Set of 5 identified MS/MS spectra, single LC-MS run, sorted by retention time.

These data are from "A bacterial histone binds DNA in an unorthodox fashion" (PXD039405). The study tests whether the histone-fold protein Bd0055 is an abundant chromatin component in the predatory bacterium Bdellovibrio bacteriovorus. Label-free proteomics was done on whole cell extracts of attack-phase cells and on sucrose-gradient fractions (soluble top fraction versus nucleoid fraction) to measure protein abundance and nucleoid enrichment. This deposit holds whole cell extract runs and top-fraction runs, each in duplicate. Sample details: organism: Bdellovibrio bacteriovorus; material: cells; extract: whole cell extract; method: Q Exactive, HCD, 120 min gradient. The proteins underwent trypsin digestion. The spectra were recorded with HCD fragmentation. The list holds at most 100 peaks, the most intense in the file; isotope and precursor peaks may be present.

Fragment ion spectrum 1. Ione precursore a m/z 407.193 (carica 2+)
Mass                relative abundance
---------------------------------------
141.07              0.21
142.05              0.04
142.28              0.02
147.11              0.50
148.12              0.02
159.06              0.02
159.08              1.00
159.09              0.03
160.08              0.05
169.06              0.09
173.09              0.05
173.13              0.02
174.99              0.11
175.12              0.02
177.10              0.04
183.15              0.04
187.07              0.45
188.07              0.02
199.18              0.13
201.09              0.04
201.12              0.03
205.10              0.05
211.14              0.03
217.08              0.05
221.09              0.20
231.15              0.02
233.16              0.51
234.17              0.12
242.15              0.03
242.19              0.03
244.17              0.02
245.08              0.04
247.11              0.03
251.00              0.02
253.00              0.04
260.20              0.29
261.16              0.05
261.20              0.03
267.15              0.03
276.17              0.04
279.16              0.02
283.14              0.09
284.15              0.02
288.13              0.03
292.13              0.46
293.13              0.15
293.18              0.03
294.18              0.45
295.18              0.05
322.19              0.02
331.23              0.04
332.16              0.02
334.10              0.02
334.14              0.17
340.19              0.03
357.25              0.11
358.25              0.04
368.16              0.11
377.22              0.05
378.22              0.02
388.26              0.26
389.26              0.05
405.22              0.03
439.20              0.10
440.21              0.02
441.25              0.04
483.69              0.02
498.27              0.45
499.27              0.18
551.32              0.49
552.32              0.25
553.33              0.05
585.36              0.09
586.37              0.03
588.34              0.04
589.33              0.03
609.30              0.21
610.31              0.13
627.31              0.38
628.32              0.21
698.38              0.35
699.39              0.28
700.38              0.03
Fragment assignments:
a2	159.08
y1	147.11
y2	294.18
b2	187.07
y4	498.27
y5	627.31
y5-H2O	609.30
y5 13C	628.32
y4 13C	499.27
internal-EGF	334.14
y5-H2O 13C	610.31
b2-H2O	169.06
internal-AE-CO	173.09
a2 13C	160.08
internal-GF	205.10
y2 13C	295.18
y2-H2O	276.17
y3	441.25
internal-AE	201.09
internal-GF-CO	177.10
y1 13C	148.12
b2 13C	188.07
Best match: DAEGFFK (99%)
Another precursor seems to contribute: LFYGALK/2 at m/z 406.24, with y2 260.20, b2 261.16, y3 331.23, y4 388.26, y5 551.32, y6 698.38

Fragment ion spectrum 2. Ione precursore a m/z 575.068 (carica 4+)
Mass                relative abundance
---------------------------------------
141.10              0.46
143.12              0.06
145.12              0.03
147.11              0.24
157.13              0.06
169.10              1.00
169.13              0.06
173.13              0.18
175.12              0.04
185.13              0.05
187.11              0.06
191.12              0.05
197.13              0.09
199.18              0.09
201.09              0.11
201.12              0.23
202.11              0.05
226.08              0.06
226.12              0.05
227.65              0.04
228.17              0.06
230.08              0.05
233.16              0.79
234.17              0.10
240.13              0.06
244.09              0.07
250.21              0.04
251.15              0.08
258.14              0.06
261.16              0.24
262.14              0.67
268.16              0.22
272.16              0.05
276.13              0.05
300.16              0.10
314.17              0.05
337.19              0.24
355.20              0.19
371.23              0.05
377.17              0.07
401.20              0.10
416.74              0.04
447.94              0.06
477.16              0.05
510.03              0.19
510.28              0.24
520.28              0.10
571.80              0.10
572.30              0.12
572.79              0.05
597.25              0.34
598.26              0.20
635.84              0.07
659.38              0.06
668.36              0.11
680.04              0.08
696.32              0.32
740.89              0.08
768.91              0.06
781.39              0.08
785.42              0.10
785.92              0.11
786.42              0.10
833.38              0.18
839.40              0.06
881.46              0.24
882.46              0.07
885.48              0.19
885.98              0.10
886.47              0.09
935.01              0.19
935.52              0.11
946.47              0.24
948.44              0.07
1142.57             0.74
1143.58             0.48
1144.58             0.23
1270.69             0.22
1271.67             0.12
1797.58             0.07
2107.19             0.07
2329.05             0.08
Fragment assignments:
internal-PA	169.10
a2	233.16
y10	1142.57
y2	262.14
y10 13C	1143.58
internal-PA-CO	141.10
y5	597.25
y6	696.32
b2	261.16
y1	147.11
y8	946.47
y19++++ 13C	510.28
y10 13C2	1144.58
internal-SI	201.12
internal-PAV	268.16
y11	1270.69
y5 13C	598.26
y19++++	510.03
y16++	885.48
y17++	935.01
internal-PAVS	355.20
internal-SI-CO	173.13
y7	833.38
y10++ 13C	572.30
internal-AE	201.09
y14++ 13C	785.92
y17++ 13C	935.52
y16++ 13C	885.98
internal-SIAE	401.20
a2 13C	234.17
y10++	571.80
y14++ 13C2	786.42
internal-AEV	300.16
y14++	785.42
internal-PV	197.13
y13-H2O++	740.89
internal-LH	251.15
y11++	635.84
y3	377.17
internal-AVS-H2O	240.13
internal-VK	228.17
internal-AVS	258.14
internal-VS	187.11
internal-PV-CO	169.13
internal-IA-CO	157.13
internal-AVSI	371.23
internal-SIA	272.16
internal-IAE	314.17
internal-IA	185.13
Best match: LFPAVSIAEVKPVLHVGYDDK (99%)

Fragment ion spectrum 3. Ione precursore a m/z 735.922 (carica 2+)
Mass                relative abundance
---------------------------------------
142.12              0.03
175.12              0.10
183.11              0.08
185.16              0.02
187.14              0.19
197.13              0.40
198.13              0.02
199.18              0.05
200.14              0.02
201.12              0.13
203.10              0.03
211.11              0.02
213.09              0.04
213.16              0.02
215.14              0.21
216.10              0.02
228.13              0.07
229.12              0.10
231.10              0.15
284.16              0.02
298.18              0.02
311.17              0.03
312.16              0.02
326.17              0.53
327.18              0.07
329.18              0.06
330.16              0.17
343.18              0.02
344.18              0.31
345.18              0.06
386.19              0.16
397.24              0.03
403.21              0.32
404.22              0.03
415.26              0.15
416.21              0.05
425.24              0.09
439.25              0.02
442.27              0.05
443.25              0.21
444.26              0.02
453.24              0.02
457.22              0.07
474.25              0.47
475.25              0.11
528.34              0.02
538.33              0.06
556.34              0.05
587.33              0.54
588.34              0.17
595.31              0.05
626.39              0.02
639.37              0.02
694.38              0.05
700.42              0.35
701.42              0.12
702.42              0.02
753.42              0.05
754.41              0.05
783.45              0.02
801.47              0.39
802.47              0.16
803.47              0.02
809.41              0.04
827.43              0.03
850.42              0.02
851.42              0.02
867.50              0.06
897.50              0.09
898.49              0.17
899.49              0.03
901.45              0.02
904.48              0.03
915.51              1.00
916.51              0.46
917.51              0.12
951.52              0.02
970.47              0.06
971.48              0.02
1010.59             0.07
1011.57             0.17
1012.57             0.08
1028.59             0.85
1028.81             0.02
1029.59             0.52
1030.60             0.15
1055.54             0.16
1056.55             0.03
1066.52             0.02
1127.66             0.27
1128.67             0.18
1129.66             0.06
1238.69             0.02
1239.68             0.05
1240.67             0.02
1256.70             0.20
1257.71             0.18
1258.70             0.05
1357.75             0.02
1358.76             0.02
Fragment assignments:
y8	915.51
y9	1028.59
y5	587.33
b3-H2O	326.17
y9 13C	1029.59
y4	474.25
y8 13C	916.51
b2-H2O	197.13
y7	801.47
y6	700.42
y3	403.21
b3	344.18
y10	1127.66
b2	215.14
b4	443.25
y11	1256.70
a2	187.14
y10 13C	1128.67
y11 13C	1257.71
internal-TEV	330.16
y5 13C	588.34
y9-NH3	1011.57
y8-NH3	898.49
y3-NH3	386.19
y7 13C	802.47
internal-TE	231.10
y9 13C2	1030.60
a4	415.26
internal-EV-CO	201.12
y8 13C2	917.51
y6 13C	701.42
y4 13C	475.25
internal-EV	229.12
y1	175.12
b4-H2O	425.24
y8-H2O	897.50
y9-NH3 13C	1012.57
internal-LN	228.13
b3-H2O 13C	327.18
y9-H2O	1010.59
y4-NH3	457.22
internal-LNT	329.18
y10 13C2	1129.66
b5-H2O	538.33
b3 13C	345.18
b7-H2O	753.42
y11-NH3	1239.68
internal-LNTI	442.27
b5	556.34
internal-TE-H2O	213.09
internal-LNT-H2O	311.17
y3 13C	404.22
y8-NH3 13C	899.49
internal-TE-CO	203.10
b4 13C	444.26
y11-H2O	1238.69
b2-H2O 13C	198.13
internal-TEV-H2O	312.16
y7 13C2	803.47
y12 13C	1358.76
internal-NT	216.10
a5	528.34
internal-VL	213.16
y7-H2O	783.45
y6 13C2	702.42
internal-LN-CO	200.14
internal-VL-CO	185.16
y12	1357.75
internal-EV-H2O	211.11
y11-NH3 13C	1240.67
Best match: LTEVLNTIIAPMR (99%)

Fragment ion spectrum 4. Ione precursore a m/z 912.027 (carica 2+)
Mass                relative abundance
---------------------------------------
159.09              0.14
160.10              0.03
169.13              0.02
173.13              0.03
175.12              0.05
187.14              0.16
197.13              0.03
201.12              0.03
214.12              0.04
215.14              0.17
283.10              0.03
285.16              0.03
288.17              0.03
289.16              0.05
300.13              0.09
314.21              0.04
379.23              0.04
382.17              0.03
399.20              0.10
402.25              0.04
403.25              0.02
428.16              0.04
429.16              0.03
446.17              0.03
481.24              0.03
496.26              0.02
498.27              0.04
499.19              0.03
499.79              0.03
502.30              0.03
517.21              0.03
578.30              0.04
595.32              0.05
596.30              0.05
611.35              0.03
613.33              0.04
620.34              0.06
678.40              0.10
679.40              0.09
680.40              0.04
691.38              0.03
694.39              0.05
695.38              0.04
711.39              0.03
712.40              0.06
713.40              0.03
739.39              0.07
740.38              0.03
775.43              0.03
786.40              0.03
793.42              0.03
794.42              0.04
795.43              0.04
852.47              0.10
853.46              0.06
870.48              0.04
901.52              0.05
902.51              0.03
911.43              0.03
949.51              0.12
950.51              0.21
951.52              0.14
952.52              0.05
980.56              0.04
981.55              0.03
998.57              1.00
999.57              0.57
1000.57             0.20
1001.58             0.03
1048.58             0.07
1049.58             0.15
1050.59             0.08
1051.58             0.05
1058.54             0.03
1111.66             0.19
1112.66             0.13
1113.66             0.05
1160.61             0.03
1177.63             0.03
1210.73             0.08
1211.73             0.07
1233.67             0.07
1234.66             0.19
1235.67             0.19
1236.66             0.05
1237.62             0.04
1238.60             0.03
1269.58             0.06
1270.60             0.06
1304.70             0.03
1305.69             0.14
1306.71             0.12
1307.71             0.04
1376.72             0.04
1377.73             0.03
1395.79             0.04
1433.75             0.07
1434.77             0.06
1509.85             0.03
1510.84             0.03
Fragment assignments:
y9	998.57
y9 13C	999.57
y9 13C2	1000.57
y10	1111.66
b2	215.14
a2	187.14
y10 13C	1112.66
internal-VNGQ	399.20
internal-NGQ	300.13
y11	1210.73
b14-NH3	1433.75
y11 13C	1211.73
b7	712.40
y5	620.34
y10 13C2	1113.66
y8	901.52
b6-H2O	595.32
b7-H2O	694.39
b6-NH3	596.30
b7-NH3	695.38
internal-PPLA	379.23
y9-H2O	980.56
internal-VN	214.12
b6	613.33
b3	314.21
y9 13C3	1001.58
b2-H2O	197.13
y6	691.38
y14	1509.85
y9++	499.79
y9-H2O 13C	981.55
internal-GQV	285.16
Best match: TIVNGQVIPPLASC(cam)LLK (99%)

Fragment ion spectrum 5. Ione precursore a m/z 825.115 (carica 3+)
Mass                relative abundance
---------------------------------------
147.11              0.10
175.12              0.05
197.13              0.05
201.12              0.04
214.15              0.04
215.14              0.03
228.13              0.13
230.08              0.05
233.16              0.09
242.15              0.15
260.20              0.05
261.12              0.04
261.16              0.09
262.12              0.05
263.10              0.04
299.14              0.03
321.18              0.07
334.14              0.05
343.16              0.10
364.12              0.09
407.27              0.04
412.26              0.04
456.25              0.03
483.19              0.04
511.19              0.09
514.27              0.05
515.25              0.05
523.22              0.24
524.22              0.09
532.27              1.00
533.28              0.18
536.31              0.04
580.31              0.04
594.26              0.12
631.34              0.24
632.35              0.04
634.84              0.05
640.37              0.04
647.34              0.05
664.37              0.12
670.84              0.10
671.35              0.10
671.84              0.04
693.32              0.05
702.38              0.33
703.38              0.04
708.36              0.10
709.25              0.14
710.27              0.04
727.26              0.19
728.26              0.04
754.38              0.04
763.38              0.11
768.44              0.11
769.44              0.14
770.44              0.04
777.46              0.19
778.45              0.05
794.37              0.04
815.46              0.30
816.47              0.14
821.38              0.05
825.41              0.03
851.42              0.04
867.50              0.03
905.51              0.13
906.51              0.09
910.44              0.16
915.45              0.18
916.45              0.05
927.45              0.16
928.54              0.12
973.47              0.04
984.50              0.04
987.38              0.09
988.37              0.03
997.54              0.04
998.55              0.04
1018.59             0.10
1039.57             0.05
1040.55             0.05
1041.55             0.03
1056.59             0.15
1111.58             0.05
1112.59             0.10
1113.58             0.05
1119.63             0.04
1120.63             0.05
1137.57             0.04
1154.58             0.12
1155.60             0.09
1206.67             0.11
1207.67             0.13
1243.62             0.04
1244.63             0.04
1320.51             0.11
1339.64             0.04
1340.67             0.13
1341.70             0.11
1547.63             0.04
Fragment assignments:
y6	777.46
b9-NH3	910.44
b9	927.45
y7	905.51
y10 13C	1207.67
y5	664.37
b11	1154.58
y10	1206.67
y8	1018.59
y1	147.11
y7 13C	906.51
y6 13C	778.45
b10	1040.55
y5-NH3	647.34
y9 13C	1120.63
y2	260.20
y9	1119.63
y4	536.31
y3	407.27
b4	412.26
b6-NH3	580.31
b11-NH3	1137.57
b10 13C	1041.55
Best match: LGIQANSNELNLSTLQIQEFLK (99%)
Another precursor seems to contribute: TM(ox)DFSEPYFDAVQLIAVPNSSK/3 at m/z 825.73, with y3 321.18, b3 364.12, b4 511.19, y5 532.27, y6 631.34, y7 702.38, b6 727.26, y8 815.46, b8 987.38, b11 1320.51, b13 1547.63